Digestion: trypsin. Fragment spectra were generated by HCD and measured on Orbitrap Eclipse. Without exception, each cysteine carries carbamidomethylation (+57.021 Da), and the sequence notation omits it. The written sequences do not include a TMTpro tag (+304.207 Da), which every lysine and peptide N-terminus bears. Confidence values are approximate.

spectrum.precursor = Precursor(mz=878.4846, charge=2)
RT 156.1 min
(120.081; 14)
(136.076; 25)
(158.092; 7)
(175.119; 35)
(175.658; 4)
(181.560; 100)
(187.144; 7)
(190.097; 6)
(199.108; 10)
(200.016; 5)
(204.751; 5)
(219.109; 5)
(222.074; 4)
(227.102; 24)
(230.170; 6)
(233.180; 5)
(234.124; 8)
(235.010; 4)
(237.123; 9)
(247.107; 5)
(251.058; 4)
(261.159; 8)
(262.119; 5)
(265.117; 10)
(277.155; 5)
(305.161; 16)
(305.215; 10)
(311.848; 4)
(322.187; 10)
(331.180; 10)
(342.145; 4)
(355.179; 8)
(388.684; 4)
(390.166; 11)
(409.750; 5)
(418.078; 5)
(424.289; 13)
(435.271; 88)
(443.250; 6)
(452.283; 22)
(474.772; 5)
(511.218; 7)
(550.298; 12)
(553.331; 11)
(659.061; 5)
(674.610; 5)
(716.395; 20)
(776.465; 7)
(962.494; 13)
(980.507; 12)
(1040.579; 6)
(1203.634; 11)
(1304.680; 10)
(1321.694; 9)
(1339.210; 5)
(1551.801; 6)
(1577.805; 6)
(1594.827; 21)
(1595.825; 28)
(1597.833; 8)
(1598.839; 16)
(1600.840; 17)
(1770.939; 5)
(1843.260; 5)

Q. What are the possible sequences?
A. FTYYTILDIFR - 99%

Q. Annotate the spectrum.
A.
175.12  y1
322.19  y2
435.27  y3
550.30  y4
776.47  y6
1040.58  y8
1203.63  y9
1304.68  y10
452.28  b1
553.33  b2
716.40  b3
980.51  b5
1321.69  b8
158.09  y1-NH3
305.16  y2-NH3
962.49  b5-H2O
424.29  a1
237.12  TY-CO internal
247.11  TY-H2O internal
261.16  IF internal
265.12  TY internal
443.25  TILD internal
120.08  immonium F
136.08  immonium Y
305.22  intact tag

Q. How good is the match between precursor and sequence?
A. A theoretical m/z of 878.4857 puts the error at -1.2 ppm.

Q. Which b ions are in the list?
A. b1, b2, b3, b5 and b8.

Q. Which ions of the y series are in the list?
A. y1, y2, y3, y4, y6, y8, y9 and y10.

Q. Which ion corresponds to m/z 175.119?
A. mz=175.119; ion=y1; description=the last residue (R), charge 1+